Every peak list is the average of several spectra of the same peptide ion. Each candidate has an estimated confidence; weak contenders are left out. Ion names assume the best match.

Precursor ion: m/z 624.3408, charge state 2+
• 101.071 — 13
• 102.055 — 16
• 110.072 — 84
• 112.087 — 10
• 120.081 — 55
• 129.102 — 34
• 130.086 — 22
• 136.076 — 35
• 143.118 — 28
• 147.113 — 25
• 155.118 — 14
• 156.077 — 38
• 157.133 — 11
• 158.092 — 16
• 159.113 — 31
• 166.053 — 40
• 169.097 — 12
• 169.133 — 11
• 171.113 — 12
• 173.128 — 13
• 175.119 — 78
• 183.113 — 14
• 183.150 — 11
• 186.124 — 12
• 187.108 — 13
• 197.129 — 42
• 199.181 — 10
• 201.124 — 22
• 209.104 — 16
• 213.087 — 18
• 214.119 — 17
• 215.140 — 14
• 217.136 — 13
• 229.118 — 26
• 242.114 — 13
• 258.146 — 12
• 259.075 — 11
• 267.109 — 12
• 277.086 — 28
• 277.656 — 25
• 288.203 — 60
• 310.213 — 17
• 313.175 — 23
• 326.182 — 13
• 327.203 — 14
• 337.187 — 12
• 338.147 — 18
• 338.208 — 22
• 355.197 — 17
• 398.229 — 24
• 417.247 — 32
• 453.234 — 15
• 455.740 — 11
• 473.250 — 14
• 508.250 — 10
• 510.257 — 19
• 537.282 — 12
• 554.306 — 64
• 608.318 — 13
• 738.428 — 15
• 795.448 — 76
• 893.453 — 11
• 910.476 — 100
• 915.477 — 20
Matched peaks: y1 = 175.119, y2 = 288.203, y3 = 417.247, y4 = 554.306, y5++ = 313.175, y6 = 738.428, y7 = 795.448, y7++ = 398.229, y8 = 910.476, y8++ = 455.740, b3 = 338.208, b4 = 453.234, b5 = 510.257, b10++ = 537.282, y1-NH3 = 158.092, y5-NH3 = 608.318, y8-NH3 = 893.453, a2 = 197.129, a3 = 310.213, internal-GI-CO = 143.118, internal-GI = 171.113, internal-ID-CO = 201.124, internal-AH = 209.104, internal-ID = 229.118, internal-HE = 267.109, internal-AHE = 338.147, imm(E) = 102.055, imm(H) = 110.072, imm(R-NH3) = 112.087
Proposed peptides:
- Q[-17.0265]LIDGIAHELR	99%
Protein: Sensor protein RstB (rstB, P18392); Location: 214-224; Organism: Escherichia coli; Residues whose order the peaks leave open: Q1-I3

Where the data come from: Organism(s): Escherichia coli. These are HCD spectra.